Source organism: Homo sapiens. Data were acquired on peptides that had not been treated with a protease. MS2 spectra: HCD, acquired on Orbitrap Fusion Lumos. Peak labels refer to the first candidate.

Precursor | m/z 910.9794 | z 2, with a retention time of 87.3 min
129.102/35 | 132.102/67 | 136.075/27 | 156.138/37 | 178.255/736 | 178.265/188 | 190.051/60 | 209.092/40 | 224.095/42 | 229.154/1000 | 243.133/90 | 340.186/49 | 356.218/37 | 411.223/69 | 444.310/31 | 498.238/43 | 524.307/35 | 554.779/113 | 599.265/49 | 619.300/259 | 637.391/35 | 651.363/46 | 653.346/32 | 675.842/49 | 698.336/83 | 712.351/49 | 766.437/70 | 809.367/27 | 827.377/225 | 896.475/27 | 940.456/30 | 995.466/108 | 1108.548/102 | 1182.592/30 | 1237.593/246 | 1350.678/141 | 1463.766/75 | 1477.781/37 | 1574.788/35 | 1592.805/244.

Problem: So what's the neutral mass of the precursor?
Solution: The expression (m/z − 1.00728) × 2 evaluates to 1819.944 Da.

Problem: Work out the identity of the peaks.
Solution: 132.102 y1, 229.154 y2, 599.265 b5, 698.336 b6, 827.377 b7, 995.466 b9, 498.238 b9^2+, 1108.548 b10, 554.779 b10^2+, 1237.593 b11, 619.300 b11^2+, 1350.678 b12, 675.842 b12^2+, 1463.766 b13, 1592.805 b14, 340.186 y3-H2O, 809.367 b7-H2O, 1574.788 b14-H2O, 243.133 internal LE, 356.218 internal LEL, 411.223 internal EPAL, 524.307 internal PALEL, 637.391 internal PALELL, 712.351 internal PEKEVE

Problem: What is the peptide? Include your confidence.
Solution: DPEKEVEPALELLEPI, probability 0.99

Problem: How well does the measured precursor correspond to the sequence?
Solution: The m/z should be 910.9800 in theory, so the error is -0.7 ppm.

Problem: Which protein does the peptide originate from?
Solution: Rab GDP dissociation inhibitor alpha (GDI1, P31150), residues 361 to 376.

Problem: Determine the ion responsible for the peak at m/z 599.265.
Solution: m/z 599.265 is b5: the first 5 residues (DPEKE), charge 1+.